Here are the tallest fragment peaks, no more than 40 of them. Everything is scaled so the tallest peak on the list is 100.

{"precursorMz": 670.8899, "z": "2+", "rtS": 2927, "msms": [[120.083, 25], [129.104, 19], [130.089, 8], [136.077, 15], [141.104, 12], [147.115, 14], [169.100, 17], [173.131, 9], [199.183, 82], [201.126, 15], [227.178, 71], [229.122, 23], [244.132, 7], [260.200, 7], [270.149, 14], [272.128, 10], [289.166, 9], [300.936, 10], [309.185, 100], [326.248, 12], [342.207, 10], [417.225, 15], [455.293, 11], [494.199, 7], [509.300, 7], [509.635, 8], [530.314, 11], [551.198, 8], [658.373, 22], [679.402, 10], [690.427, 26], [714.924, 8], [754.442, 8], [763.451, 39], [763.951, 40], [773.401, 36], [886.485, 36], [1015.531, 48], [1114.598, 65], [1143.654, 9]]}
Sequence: IIVELDQIQNR
Estimated confidence: secure, 99%
Modifications: none
Mass error: +14.4 ppm
Share of listed intensity explained: 52%
Bond coverage: 8 of 10
Protein: DNA repair protein RecN (recN, A0AAW9JNX6)
Taxon: Carnobacterium maltaromaticum
What each peak is: 199.18 a2; 201.13 int. VE-CO; 227.18 b2; 229.12 int. VE; 289.17 y2; 326.25 b3; 342.21 int. IVE; 417.23 y3; 455.29 b4; 530.31 y4; 658.37 y5; 773.40 y6; 886.49 y7; 1015.53 y8; 1114.60 y9

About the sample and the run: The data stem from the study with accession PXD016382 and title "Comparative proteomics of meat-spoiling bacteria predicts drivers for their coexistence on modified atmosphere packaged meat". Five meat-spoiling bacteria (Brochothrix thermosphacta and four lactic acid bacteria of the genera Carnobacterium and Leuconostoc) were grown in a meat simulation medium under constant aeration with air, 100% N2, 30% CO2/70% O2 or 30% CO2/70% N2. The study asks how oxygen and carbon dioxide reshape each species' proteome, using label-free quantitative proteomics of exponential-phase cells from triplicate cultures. Sample conditions: material: bacterial cells; medium: meat simulation medium; time: exponential growth phase. The protease used was trypsin. Recorded with HCD fragmentation (instrument: Q Exactive HF-X).